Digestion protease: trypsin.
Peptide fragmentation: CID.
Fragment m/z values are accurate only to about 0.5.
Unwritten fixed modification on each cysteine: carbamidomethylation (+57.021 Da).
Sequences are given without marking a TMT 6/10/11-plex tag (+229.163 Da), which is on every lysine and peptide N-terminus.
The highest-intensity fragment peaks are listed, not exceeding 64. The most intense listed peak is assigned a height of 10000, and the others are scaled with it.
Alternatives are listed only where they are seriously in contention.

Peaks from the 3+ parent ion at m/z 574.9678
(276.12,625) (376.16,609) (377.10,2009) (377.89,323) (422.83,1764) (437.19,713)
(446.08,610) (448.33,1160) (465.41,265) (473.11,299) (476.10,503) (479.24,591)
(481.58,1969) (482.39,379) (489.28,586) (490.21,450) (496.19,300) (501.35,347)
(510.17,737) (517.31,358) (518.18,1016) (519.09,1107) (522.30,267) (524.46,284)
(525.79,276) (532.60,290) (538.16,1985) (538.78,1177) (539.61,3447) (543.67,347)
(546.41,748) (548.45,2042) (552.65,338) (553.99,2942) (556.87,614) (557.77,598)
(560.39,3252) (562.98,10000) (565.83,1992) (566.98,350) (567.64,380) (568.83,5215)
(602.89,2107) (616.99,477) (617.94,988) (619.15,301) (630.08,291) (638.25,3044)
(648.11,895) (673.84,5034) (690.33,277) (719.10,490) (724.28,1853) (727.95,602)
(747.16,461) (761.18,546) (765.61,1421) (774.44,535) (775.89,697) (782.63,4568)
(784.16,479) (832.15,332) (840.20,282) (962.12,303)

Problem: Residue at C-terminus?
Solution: Arginine, R.

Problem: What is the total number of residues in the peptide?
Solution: 15 amino acid residues.

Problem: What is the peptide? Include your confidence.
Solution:
1. EMAATSAAIEAATTR, 99%

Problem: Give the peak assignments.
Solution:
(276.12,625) [y2] (376.16,609) [?] (377.10,2009) [y3] (377.89,323) [?] (422.83,1764) [?] (437.19,713) [?]
(446.08,610) [?] (448.33,1160) [y4] (465.41,265) [?] (473.11,299) [?] (476.10,503) [?] (479.24,591) [?]
(481.58,1969) [b8(2+)] (482.39,379) [?] (489.28,586) [?] (490.21,450) [?] (496.19,300) [?] (501.35,347) [?]
(510.17,737) [?] (517.31,358) [?] (518.18,1016) [?] (519.09,1107) [y5] (522.30,267) [?] (524.46,284) [?]
(525.79,276) [?] (532.60,290) [?] (538.16,1985) [b9(2+)] (538.78,1177) [?] (539.61,3447) [?] (543.67,347) [?]
(546.41,748) [y11(2+)] (548.45,2042) [?] (552.65,338) [?] (553.99,2942) [?] (556.87,614) [?] (557.77,598) [?]
(560.39,3252) [?] (562.98,10000) [?] (565.83,1992) [?] (566.98,350) [?] (567.64,380) [?] (568.83,5215) [precursor-18(3+)]
(602.89,2107) [b10(2+)] (616.99,477) [?] (617.94,988) [?] (619.15,301) [?] (630.08,291) [?] (638.25,3044) [b11(2+)]
(648.11,895) [y6] (673.84,5034) [b12(2+)] (690.33,277) [?] (719.10,490) [?] (724.28,1853) [b13(2+)] (727.95,602) [?]
(747.16,461) [?] (761.18,546) [y7] (765.61,1421) [?] (774.44,535) [?] (775.89,697) [?] (782.63,4568) [?]
(784.16,479) [?] (832.15,332) [?] (840.20,282) [?] (962.12,303) [?]

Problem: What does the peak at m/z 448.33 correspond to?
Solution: Ion: y4. m/z: 448.33. Corresponds to the last 4 residues (ATTR), charge 1+.

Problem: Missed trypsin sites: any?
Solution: No missed sites.

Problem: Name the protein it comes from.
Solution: Huntingtin-interacting protein 1 (Hip1, Q8VD75), residues 778 to 792.